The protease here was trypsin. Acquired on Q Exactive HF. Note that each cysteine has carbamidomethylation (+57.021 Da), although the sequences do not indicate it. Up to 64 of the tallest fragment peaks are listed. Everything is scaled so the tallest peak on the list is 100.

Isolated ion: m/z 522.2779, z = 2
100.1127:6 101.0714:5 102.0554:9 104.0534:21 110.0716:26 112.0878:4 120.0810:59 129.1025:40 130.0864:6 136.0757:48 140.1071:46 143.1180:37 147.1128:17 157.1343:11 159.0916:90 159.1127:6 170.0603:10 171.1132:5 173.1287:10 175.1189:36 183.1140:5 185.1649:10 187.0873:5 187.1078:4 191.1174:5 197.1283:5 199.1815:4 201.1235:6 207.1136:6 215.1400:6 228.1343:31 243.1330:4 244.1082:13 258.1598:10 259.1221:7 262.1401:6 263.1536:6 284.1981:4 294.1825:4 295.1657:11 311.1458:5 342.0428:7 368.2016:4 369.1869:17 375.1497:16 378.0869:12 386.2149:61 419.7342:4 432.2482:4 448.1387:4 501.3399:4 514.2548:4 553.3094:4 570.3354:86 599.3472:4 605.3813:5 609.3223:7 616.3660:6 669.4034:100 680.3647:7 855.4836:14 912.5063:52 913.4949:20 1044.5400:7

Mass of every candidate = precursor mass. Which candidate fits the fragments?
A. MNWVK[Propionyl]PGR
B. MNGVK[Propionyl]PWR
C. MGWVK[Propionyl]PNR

C

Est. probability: 0.90
Annotated peaks:
104.05: immonium M
112.09: immonium R-17
159.09: immonium W
175.12: y1
244.11: GW internal
284.20: VK[Propionyl] internal
368.20: y3-18
369.19: y3-17
375.15: b3
386.21: y3
419.73: y6-17^2
553.31: y4-17
570.34: y4
669.40: y5
855.48: y6
912.51: y7